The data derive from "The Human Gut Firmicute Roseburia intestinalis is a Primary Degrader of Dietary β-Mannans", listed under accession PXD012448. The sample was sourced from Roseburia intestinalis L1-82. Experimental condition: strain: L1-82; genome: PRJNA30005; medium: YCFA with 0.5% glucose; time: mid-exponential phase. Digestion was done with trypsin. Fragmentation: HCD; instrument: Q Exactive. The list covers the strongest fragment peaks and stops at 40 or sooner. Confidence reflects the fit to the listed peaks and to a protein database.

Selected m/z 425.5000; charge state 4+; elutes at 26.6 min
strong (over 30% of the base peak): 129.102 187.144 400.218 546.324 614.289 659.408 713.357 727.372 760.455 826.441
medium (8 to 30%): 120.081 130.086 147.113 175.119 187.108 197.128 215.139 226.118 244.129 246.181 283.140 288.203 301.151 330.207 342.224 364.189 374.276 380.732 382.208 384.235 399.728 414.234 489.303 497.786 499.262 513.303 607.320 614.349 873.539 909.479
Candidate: INRVEDVLTLGDKVK, secure, 99%
Elemental formula: C74H131N21O24 | Calculated monoisotopic mass: 1697.9676 Da | Precursor mass error: +1.9 ppm | Share of listed intensity explained: 65% | From protein: Polyribonucleotide nucleotidyltransferase (pnp, C7GDJ9) | Precursor neutral mass: 1697.971 Da | Residues whose order the peaks leave open: I1-R3, V4-D6
Peaks accounted for:
y1-H2O: 129.10
y1-NH3: 130.09
y1: 147.11
internal LT-CO: 187.14
internal LT-H2O: 197.13
internal LT: 215.14
internal DK: 244.13
y2: 246.18
internal GDK: 301.15
y6 2+: 330.21
b6 2+: 364.19
y3: 374.28
y7 2+: 380.73
b3: 384.24
internal GDKV: 400.22
internal LGDK: 414.23
y4: 489.30
internal NRVE: 499.26
y5: 546.32
y6: 659.41
b6: 727.37
y7: 760.46
b7: 826.44
y8: 873.54